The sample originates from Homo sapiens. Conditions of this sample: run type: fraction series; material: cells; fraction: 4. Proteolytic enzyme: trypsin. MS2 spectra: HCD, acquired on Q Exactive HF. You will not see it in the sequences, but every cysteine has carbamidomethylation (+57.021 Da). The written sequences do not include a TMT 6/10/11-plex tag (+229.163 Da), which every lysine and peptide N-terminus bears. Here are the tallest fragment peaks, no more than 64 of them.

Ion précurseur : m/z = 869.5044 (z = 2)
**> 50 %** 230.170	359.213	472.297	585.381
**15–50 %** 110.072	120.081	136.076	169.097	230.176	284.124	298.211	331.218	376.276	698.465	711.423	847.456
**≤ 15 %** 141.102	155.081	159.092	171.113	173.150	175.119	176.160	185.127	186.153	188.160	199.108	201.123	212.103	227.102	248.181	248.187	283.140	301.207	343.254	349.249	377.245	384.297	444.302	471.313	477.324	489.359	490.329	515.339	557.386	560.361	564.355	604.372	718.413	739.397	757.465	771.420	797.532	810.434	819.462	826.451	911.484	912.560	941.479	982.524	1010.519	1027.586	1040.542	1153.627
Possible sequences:
* EILLVDDFSTK [99%]
Elemental formula: C74[13C]8H134N14[15N]2O24 | Calculated monoisotopic mass: 1736.9966 Da | Mass error: -1.4 ppm | Species: Homo sapiens
Fragment ions:
immonium F	120.081
cleaved tag	230.170
a1	331.218
b1	359.213
y1	376.276
a2	444.302
b2	472.297
y2	477.324
a3	557.386
y3	564.355
b3	585.381
b4	698.465
y4	711.423
b5	797.532
y5	826.451
b6	912.560
y6	941.479
b7	1027.586
y7	1040.542
y8	1153.627